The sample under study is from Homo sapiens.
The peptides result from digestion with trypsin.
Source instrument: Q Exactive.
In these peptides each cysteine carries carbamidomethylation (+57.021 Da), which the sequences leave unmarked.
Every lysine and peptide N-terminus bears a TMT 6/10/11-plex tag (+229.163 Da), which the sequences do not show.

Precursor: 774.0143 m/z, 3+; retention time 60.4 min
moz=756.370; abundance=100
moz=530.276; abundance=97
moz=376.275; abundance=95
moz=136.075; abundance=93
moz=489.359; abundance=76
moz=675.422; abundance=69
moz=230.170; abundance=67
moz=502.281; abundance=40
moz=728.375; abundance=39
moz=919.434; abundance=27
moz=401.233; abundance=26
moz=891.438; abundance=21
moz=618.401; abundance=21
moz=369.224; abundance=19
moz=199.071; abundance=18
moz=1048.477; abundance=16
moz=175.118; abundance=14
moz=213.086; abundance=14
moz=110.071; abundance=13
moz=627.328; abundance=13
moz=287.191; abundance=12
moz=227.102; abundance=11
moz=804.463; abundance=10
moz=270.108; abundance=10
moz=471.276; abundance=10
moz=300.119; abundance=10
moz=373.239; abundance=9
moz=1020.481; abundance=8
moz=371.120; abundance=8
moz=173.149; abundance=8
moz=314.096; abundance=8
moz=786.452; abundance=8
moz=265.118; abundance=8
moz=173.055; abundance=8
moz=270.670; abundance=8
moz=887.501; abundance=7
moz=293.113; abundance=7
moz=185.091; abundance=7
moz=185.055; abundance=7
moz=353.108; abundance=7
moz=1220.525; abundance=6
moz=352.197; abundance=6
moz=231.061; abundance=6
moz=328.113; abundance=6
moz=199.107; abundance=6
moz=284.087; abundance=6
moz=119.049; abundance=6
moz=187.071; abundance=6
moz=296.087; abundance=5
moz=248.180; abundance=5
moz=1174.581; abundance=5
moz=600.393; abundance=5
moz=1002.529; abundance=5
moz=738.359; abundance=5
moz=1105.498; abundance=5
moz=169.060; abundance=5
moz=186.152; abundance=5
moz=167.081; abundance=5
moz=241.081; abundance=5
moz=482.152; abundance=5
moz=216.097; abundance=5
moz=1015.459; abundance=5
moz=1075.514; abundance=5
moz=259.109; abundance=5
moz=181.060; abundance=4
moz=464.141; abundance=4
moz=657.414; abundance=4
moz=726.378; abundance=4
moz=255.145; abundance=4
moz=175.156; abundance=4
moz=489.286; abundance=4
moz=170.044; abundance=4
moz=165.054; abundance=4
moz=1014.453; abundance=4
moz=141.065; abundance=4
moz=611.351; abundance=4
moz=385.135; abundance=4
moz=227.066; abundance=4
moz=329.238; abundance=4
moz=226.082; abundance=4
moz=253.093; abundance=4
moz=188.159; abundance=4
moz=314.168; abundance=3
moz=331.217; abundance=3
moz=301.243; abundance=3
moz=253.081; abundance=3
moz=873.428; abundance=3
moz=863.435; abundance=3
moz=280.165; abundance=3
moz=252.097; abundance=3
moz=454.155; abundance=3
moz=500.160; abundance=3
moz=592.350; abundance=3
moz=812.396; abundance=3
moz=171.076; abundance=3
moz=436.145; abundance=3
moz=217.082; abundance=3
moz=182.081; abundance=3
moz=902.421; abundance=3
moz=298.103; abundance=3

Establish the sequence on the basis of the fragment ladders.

For precursor m/z 774.0143 and charge 3+: neutral mass 2319.021 Da.

Reading from the C-terminal end, the y series starts at water plus a proton (19.018):
y1 376.275: +357.257 = K(+229.16)
y2 489.359: +113.084 = L/I
y3 618.401: +129.042 = E
y4 675.422: +57.021 = G
y5 804.463: +129.041 = E
Between the last y ion and the whole peptide (MH+): 1515.57 = a gap, not read here

Stepping through the b ions from the N-terminus, beginning from a proton (1.007):
b1 287.191: +286.184 = G with the terminal +229.16
b2 401.233: +114.042 = N
b3 530.276: +129.043 = E
b4 627.328: +97.052 = P
b5 756.370: +129.042 = E
b6 919.434: +163.064 = Y
b7 1048.477: +129.043 = E
b8 1105.498: +57.021 = G
b9 1220.525: +115.027 = D

Between the cleavages of b 1220.525 and y 804.463, by the precursor mass: 296.05 = a gap, not read here

Combined: GNEPEYEGD<gap 296.05>EGELK. These steps give only the mass of each gap. Mass does not tell L from I, so L stands for either.

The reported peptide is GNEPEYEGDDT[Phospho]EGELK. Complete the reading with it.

DT[Phospho] accounts for the 296.05 gap (calc. 296.041).
The whole peptide comes to 2319.020 Da, against 2319.021 measured.

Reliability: 0.99
Peak identities: 756.37 b5; 530.28 b3; 376.28 y1; 136.08 Y immonium; 489.36 y2; 675.42 y4; 230.17 tag ion; 502.28 a3; 728.38 a5; 919.43 b6; 401.23 b2; 891.44 a6; 618.40 y3; 1048.48 b7; 627.33 b4; 287.19 b1; 227.10 int EP; 804.46 y5; 373.24 a2; 1020.48 a7; 786.45 y5-H2O; 265.12 int EY-CO; 173.06 int GD; 887.50 y6-H3PO4; 293.11 int EY; 1220.53 b9; 231.06 int DD; 199.11 int EP-CO; 187.07 int EG; 1174.58 y9-H3PO4; 600.39 y3-H2O; 1002.53 y7-H3PO4; 738.36 b5-H2O; 1105.50 b8; 169.06 int EG-H2O; 657.41 y4-H2O